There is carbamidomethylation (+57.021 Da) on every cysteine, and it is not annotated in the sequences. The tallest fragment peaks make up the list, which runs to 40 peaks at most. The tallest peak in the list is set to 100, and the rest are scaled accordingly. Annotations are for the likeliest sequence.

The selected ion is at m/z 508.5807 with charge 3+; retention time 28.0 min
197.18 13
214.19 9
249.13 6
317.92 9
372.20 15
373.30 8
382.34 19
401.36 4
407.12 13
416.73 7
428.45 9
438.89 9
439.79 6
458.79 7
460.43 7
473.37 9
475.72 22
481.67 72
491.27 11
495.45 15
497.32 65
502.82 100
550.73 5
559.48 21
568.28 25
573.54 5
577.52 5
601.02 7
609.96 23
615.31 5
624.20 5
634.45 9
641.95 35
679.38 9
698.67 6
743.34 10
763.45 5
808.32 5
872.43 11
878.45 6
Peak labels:
  497.32 y4
  634.45 y5
  317.92 y5++
  763.45 y6
  878.45 y7
  568.28 y9++
  641.95 y10++
  428.45 y10+++
  698.67 y11++
  559.48 y9-H2O++
  743.34 b6-H2O
  872.43 b7-H2O
  214.19 a2
  372.20 b3-NH3 or b6-H2O++
  382.34 y6++ or y3-H2O
  502.82 parent-H2O+++
Match: QIM(+15.99)EQDEHPRPK - confident, 99%
Formula: C63H102N20O22S
Calculated mass: 1522.7198 Da
Intensity explained: 56%
Protein's organism: Pogona vitticeps
Order not fixed by the main ion series: E4-Q5, P9-K12

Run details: Material from Pogona vitticeps was analysed. Proteolysis was carried out with trypsin. Instrument of acquisition: Orbitrap Fusion Lumos. The fragment scans are low resolution (about ±0.5 m/z).